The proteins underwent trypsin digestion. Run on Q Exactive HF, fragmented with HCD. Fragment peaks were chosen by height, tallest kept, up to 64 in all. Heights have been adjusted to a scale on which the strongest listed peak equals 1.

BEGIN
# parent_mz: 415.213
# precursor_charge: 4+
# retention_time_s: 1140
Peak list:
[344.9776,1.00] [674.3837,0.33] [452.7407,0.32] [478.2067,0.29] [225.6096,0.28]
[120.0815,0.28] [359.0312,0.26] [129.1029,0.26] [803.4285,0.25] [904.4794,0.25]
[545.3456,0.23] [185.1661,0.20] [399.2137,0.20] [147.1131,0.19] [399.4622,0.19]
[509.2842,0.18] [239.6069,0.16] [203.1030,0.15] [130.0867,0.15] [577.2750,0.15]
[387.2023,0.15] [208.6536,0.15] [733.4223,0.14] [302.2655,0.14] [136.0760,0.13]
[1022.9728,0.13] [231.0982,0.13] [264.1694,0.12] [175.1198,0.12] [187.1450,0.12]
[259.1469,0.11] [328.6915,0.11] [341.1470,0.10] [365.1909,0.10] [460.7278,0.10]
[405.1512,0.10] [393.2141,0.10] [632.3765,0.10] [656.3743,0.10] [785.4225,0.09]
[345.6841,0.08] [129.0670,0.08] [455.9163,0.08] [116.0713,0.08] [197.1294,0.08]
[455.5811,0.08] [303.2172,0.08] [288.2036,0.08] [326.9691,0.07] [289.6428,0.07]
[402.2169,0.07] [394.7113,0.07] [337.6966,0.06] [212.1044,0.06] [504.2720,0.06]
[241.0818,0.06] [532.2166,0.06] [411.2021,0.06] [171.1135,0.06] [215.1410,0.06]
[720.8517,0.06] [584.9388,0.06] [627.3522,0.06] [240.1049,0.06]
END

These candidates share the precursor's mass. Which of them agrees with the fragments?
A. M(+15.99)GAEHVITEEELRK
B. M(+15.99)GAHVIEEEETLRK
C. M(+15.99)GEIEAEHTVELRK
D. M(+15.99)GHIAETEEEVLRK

Candidate A. b and y ions matched to peaks: 14 for A, 7 for B, 5 for C and 4 for D.

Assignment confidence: 99%
Assigned peaks: [(129.10, "y1-H2O+"), (130.09, "y1-NH3+"), (147.11, "y1+"), (208.65, "y3++"), (212.10, "b3-CH4SO+"), (264.17, "y4-H2O++"), (303.22, "y2+"), (328.69, "y5-H2O++"), (337.70, "y5++"), (341.15, "b4-CH4SO+"), (393.21, "y6-H2O++"), (399.21, "precursor-CH4SO++++"), (399.46, "precursor-CH4SO++++ 13C"), (402.22, "y6++"), (405.15, "b4+"), (452.74, "y7++"), (478.21, "b5-CH4SO+"), (504.27, "y13+++"), (509.28, "y8++"), (545.35, "y4+"), (577.28, "b6-CH4SO+"), (627.35, "y10++"), (656.37, "y5-H2O+"), (674.38, "y5+"), (785.42, "y6-H2O+"), (803.43, "y6+"), (904.48, "y7+")]